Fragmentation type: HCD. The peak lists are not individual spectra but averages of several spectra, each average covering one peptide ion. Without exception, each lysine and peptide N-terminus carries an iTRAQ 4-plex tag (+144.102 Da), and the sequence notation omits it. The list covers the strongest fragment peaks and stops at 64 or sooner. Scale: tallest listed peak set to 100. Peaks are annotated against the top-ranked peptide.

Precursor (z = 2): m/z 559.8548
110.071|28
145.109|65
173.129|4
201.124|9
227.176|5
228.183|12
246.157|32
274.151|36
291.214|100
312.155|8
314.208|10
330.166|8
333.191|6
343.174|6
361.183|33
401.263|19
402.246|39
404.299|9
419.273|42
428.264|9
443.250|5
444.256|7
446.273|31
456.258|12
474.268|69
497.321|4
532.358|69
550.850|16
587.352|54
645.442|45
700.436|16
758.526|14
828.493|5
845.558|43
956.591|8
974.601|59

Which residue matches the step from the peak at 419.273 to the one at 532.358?
Peak-to-peak difference 113.085; matches leucine or isoleucine (L/I), residue mass 113.084.

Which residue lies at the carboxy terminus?
It is lysine (K).

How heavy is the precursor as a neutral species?
That works out to 1117.695 Da: (m/z − 1.00728) × 2.

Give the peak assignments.
mz,ion
145.109,cleaved tag
173.129,int(SL-CO)
201.124,int(SL)
227.176,int(LL)
246.157,a1
274.151,b1
291.214,y1
314.208,int(SLL)
333.191,a2
343.174,b2-H2O
361.183,b2
401.263,y2-H2O
402.246,y2-NH3
419.273,y2
446.273,a3
456.258,b3-H2O
474.268,b3
532.358,y3
550.850,precursor-H2O++
587.352,b4
645.442,y4
700.436,b5
758.526,y5
828.493,b6
845.558,y6

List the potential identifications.
- ESLLLQK [99%]

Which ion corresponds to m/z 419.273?
The ion y2 accounts for m/z 419.273: the last 2 residues (QK), charge 1+.

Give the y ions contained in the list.
y1, y2, y3, y4, y5 and y6.